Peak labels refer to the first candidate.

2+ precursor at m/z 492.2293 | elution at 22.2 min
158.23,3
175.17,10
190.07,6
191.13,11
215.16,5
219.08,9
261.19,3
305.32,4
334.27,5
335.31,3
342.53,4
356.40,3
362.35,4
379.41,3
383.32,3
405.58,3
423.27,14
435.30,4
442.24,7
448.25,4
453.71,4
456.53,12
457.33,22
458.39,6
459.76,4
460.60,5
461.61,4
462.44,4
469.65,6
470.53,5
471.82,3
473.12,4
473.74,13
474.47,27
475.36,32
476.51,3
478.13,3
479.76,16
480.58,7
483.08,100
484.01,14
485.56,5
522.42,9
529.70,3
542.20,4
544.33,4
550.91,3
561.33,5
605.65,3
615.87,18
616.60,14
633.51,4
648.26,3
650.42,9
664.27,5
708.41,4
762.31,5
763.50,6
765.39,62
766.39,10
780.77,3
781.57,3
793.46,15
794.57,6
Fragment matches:
ion	m/z
a2	191.13
b2	219.08
b3	334.27
y3	423.27
precursor-H2O²⁺	483.08
y4	522.42
b5-NH3	544.33
b5	561.33
y5	650.42
b6	708.41
y6	765.39
y6 M+1	766.39
Best candidate: AFDQVM(ox)EK, 0.99
Modified residues: oxidation on M6
Formula: C42H66N10O15S
Calculated mass: 982.4430 Da
Mass error: +1.1 ppm
Bonds covered: 5 of 7
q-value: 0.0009
Measured neutral mass: 982.444 Da
Stretches of unproven order: A1-F2, E7-K8

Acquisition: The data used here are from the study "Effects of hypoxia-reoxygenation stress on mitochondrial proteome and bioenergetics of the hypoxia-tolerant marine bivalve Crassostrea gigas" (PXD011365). The sample was obtained from Magallana gigas. Recorded for this sample: material: gill mitochondria. Enzyme: trypsin. Fragmentation was carried out by CID. Low-resolution MS/MS; allow 0.5 m/z on fragment masses.